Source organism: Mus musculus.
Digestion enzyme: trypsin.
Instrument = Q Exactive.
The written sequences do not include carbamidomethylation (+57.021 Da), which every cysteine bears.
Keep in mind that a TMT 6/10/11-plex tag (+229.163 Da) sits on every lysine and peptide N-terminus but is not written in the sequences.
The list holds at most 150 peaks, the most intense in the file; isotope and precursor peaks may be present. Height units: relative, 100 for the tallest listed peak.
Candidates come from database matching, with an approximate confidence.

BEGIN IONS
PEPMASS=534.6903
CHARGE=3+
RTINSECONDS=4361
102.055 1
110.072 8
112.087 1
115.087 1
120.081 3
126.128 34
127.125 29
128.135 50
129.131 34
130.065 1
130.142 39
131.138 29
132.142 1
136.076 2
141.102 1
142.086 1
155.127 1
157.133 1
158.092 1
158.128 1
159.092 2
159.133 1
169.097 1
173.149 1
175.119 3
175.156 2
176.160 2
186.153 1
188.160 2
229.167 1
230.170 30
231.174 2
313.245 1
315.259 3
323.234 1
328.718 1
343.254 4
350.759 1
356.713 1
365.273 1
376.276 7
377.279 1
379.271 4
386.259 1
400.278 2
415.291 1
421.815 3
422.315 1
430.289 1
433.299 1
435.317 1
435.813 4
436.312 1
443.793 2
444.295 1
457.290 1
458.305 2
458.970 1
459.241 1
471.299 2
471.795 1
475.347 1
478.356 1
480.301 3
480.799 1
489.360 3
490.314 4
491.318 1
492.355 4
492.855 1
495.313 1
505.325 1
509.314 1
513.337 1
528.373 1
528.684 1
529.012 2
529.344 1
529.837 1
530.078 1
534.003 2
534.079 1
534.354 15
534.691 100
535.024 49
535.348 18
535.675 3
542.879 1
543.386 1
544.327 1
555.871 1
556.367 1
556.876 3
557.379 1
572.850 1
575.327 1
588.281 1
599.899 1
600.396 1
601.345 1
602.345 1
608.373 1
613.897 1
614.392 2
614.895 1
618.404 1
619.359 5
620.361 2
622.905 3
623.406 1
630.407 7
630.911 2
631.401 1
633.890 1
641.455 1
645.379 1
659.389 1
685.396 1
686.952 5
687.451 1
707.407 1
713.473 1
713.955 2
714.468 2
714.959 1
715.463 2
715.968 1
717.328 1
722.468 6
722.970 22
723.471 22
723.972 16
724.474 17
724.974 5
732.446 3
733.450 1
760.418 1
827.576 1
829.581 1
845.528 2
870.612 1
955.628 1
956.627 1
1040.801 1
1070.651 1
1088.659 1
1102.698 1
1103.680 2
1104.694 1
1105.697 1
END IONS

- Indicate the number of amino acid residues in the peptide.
  Its length is 8 residues.

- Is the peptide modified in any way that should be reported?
  No, there is none to report.

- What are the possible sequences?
  IGKLIENK
Probability correct: 99%

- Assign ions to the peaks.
  376.276 = y1, 490.314 = y2, 619.359 = y3, 732.446 = y4, 845.528 = y5, 630.407 = y7^2+, 343.254 = b1, 400.278 = b2, 379.271 = b3^2+, 870.612 = b4, 435.813 = b4^2+, 492.355 = b5^2+, 556.876 = b6^2+, 613.897 = b7^2+, 601.345 = y3-H2O, 315.259 = a1, 528.684 = precursor-H2O^3+, 529.012 = precursor-NH3^3+, 534.691 = precursor^3+, 528.373 = internal-GKL, 641.455 = internal-GKLI, 713.473 = internal-KLIE, 102.055 = imm. E, 230.170 = intact tag, 126.128 = tag reporter, 127.125 = tag reporter, 128.135 = tag reporter, 129.131 = tag reporter, 130.142 = tag reporter, 131.138 = tag reporter, 132.142 = tag reporter isotope, 231.174 = intact tag isotope, 377.279 = y1 isotope, 436.312 = b4^2+ isotope, 491.318 = y2 isotope, 492.855 = b5^2+ isotope, 529.344 = precursor-NH3^3+ isotope, 535.024 = precursor^3+ isotope, 557.379 = b6^2+ isotope, 620.361 = y3 isotope, 630.911 = y7^2+ isotope, 733.450 = y4 isotope

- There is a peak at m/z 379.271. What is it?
  The peak at m/z 379.271 is b3^2+: the first 3 residues (IGK), charge 2+.

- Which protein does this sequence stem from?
  Endoplasmic reticulum resident protein 29 (Erp29, P57759), residues 226 to 233.